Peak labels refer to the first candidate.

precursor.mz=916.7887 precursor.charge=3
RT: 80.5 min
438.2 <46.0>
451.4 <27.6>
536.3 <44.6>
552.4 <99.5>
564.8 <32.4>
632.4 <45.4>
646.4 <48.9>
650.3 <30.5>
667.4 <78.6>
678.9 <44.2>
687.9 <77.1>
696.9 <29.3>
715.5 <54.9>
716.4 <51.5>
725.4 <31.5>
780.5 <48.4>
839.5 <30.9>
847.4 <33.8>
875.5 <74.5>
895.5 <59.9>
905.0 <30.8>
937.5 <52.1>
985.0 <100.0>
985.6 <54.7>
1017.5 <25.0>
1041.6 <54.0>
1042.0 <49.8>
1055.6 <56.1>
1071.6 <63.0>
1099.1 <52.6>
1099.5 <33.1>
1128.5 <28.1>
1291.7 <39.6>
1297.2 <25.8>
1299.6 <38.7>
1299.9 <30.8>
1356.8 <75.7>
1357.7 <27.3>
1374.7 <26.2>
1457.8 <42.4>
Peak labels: {"451.4": "y1", "552.4": "y2", "667.4": "y3", "780.5": "y4", "895.5": "y5", "1055.6": "y6", "1299.6": "y8", "1356.8": "y9", "678.9": "y9^2+", "1457.8": "y10", "839.5": "y12^2+", "937.5": "y14^2+", "1017.5": "y15^2+", "715.5": "b3", "875.5": "b4", "438.2": "b4^2+", "1071.6": "b6", "536.3": "b6^2+", "1128.5": "b7", "564.8": "b7^2+", "1291.7": "b8", "646.4": "b8^2+", "696.9": "b9^2+", "725.4": "b10^2+", "847.4": "b12^2+", "985.0": "b14^2+", "1041.6": "b15^2+", "1099.1": "b16^2+", "1374.7": "b9-18", "1357.7": "y9 iso1"}
Top hit: [TMTpro]-LC[Carbamidomethyl]HC[Carbamidomethyl]PVGYTGPFC[Carbamidomethyl]DLDTK[TMTpro], high
Calculated monoisotopic mass: 2747.3367 Da

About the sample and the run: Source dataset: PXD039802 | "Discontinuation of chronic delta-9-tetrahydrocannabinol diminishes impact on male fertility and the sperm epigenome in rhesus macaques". Sample source (organism): Macaca mulatta. Experimental condition: run type: fraction series; material: seminal fluid; mixed conditions: pre-THC, moderate THC, heavy THC and post-discontinuation samples plus pooled reference. Proteolysis was carried out with trypsin. The mass spectrometer was Orbitrap Fusion. Fragment m/z values are accurate only to about 0.5.